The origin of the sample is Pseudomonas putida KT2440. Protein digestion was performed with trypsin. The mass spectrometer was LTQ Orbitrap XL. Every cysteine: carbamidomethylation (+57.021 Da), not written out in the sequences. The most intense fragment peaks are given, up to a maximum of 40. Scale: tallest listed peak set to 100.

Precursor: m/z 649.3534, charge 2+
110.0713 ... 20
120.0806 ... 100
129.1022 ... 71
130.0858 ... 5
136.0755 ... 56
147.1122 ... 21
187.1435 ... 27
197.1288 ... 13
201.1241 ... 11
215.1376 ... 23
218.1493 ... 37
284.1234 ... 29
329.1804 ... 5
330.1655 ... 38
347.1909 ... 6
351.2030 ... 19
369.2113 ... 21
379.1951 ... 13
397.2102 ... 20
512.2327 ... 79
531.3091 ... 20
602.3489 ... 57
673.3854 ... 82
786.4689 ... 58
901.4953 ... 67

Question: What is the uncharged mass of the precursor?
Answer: The calculation (m/z − 1.00728) × 2 returns 1296.692 Da.

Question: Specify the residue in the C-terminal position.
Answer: K, lysine.

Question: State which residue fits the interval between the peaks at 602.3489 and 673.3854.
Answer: The gap amounts to 71.0365; the matching residue is alanine (A) at residue mass 71.0371.

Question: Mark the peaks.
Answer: 147.1122 [y1 +K], 218.1493 [y2 +A], 347.1909 [y3 +E], 531.3091 [y5 +AL], 602.3489 [y6 +A], 673.3854 [y7 +A], 786.4689 [y8 +L], 901.4953 [y9 +D], 284.1234 [b3 +[-17.0265]-QAT], 397.2102 [b4 +L], 512.2327 [b5 +D], 129.1022 [y1-H2O], 130.0858 [y1-NH3], 201.1241 [y2-NH3], 329.1804 [y3-H2O], 330.1655 [y3-NH3], 379.1951 [b4-H2O], 369.2113 [a4], 187.1435 [TL-CO internal], 197.1288 [TL-H2O internal], 215.1376 [TL internal]

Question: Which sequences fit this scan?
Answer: [-17.0265]-QATLDLAAALEAK - 99%

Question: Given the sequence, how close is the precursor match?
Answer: Compared with the calculated m/z (649.3535), the error amounts to -0.2 ppm.

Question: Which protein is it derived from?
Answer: ATP-dependent RNA helicase DeaD (deaD, Q88LR1), residues 256 to 268.